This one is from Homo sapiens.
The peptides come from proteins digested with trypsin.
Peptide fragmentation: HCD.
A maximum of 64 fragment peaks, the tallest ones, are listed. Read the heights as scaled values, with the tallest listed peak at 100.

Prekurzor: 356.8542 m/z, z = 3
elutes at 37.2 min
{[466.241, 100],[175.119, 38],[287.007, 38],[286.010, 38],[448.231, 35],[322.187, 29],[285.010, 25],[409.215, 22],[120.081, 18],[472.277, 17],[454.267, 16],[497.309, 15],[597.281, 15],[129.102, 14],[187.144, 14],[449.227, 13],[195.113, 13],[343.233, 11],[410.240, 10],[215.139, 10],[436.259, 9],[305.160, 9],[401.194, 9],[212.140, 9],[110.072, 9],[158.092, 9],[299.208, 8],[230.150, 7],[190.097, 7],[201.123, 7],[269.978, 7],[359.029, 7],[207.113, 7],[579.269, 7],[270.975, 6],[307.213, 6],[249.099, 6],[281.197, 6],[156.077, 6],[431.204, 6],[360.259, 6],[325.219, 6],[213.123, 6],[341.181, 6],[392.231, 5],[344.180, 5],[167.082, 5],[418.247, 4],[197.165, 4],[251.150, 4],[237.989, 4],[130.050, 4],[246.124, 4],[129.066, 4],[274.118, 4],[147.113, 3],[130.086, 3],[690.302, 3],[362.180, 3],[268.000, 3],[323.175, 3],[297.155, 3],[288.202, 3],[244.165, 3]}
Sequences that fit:
  KTIQ(+0.98)MGSFR	very strong, 99%
Elemental formula: C46H77N13O14S
Calculated mass: 1067.5434 Da
Error: -2.4 ppm
Share of listed intensity explained: 52%
Backbone bonds with an ion: 7 of 8
Protein: Protein canopy homolog 2 (CNPY2, Q9Y2B0)
Location: 49-57
Protein's organism: Homo sapiens
Precursor neutral mass: 1067.541 Da
Residues the ladder does not order: K1-T2
Peak identities:
120.081: imm. F
158.092: y1-NH3+
175.119: y1+
187.144: int TI-CO
212.140: b2-H2O+
213.123: b2-NH3+
215.139: int TI
230.150: b2+
305.160: y2-NH3+
322.187: y2+
325.219: b3-H2O+
343.233: b3+
344.180: int TIQ(+0.98)
409.215: y3+
448.231: y4-H2O+
454.267: b4-H2O+
466.241: y4+
472.277: b4+
579.269: y5-H2O+
597.281: y5+